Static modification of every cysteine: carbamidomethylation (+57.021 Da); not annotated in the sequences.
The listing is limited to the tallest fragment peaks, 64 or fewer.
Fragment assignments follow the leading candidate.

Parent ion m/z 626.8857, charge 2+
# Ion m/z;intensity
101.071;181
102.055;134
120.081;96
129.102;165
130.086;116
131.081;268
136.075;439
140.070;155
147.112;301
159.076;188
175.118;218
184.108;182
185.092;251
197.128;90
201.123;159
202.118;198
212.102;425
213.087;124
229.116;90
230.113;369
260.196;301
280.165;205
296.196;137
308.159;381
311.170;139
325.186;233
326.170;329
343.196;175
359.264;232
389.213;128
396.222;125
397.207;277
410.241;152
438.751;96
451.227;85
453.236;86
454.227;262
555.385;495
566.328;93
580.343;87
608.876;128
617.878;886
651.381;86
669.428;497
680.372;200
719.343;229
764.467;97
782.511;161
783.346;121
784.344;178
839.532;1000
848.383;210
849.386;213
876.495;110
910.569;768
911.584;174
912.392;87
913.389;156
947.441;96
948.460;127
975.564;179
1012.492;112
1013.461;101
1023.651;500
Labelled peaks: 101.071 a1, 129.102 y1-H2O, 130.086 y1-NH3, 147.112 y1, 197.128 internal PV, 202.118 a2, 212.102 b2-H2O, 213.087 b2-NH3, 230.113 b2, 260.196 y2, 296.196 internal PVV, 311.170 internal NPV, 325.186 b3-H2O, 326.170 b3-NH3, 343.196 b3, 359.264 y3, 396.222 b4-H2O, 397.207 b4-NH3, 410.241 internal NPVV, 454.227 b5-NH3, 555.385 y5, 566.328 b6-H2O, 617.878 precursor-H2O^2, 669.428 y6, 680.372 b7-H2O, 782.511 y7, 839.532 y8, 876.495 b9-H2O, 910.569 y9, 975.564 b10-H2O, 1023.651 y10
Hits:
1. QTLAGINPVVIK - very strong, 99%
Calculated mass: 1251.7551 Da; Error: +1.4 ppm; Cleavages seen: 9 of 11; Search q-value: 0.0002; Protein match: Lipoxygenase (AXG93_2507s1220, A0A176W5K5); Organism: Marchantia polymorpha; Measured neutral mass: 1251.757 Da

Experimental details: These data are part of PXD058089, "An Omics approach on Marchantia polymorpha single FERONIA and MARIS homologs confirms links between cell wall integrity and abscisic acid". Taxon: Marchantia polymorpha. Recorded for this sample: run type: fraction series; material: thallus with rhizoids; pooled conditions: Tak-1, Tak-2, Mpfer-1, Mpmri-1; extract: strong cation exchange fractionation; fraction: SCX fraction 6. The protease here was trypsin. Which instrument and fragmentation? Q Exactive Plus and HCD.